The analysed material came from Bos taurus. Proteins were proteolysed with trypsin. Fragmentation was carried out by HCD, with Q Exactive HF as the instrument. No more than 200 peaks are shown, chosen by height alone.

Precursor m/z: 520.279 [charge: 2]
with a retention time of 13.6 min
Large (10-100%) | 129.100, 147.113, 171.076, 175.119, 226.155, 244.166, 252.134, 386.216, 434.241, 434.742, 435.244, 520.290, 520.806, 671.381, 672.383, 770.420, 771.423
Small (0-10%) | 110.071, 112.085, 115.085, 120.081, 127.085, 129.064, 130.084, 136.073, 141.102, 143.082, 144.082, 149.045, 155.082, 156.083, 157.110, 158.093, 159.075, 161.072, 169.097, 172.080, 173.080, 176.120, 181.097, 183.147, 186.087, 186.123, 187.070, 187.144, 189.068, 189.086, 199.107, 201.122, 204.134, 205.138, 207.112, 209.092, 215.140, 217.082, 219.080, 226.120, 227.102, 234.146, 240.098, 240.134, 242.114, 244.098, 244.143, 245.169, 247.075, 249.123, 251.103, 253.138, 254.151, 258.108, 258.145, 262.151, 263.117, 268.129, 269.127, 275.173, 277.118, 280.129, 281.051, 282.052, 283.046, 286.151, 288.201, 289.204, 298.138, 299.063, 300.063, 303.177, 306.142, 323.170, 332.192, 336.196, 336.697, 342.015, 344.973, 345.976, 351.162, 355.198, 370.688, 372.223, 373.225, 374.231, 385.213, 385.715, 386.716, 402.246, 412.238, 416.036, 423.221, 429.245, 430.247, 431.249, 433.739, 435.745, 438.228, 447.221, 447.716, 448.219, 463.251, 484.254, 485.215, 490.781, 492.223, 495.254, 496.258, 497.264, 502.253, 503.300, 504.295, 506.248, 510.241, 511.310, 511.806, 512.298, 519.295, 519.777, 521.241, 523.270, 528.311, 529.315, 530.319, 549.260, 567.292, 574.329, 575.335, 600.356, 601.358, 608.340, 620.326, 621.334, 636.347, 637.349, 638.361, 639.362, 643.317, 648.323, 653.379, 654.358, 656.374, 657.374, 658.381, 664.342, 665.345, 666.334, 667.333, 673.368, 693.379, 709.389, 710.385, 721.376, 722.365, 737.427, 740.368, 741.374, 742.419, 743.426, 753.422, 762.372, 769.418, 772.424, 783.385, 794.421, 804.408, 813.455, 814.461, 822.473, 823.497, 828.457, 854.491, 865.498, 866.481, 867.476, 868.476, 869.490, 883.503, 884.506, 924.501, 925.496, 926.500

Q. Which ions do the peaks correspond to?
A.
y1 175.119
y2 303.177
y5 574.329
y6 671.381
y6(2+) 336.196
y7 742.419
y8 813.455
b2 227.102
b3 298.138
y1-H2O 157.110
y1-NH3 158.093
y2-NH3 286.151
y6-NH3 654.358
b2-H2O 209.092
b3-H2O 280.129
b4-H2O 351.162
a2 199.107
immonium R-NH3 112.085
y1 M+1 176.120
y6(2+) M+1 336.697
y5 M+1 575.335
y6 M+1 672.383
y7 M+1 743.426
y8 M+1 814.461

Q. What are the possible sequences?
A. EPAAPASIQR
Estimated confidence: very high

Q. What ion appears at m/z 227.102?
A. That's b2 at m/z 227.102, in other words the first 2 residues (EP), charge 1+.

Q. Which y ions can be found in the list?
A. y1, y2, y5, y6, y7 and y8.

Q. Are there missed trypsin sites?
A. No.

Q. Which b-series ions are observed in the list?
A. b2 and b3.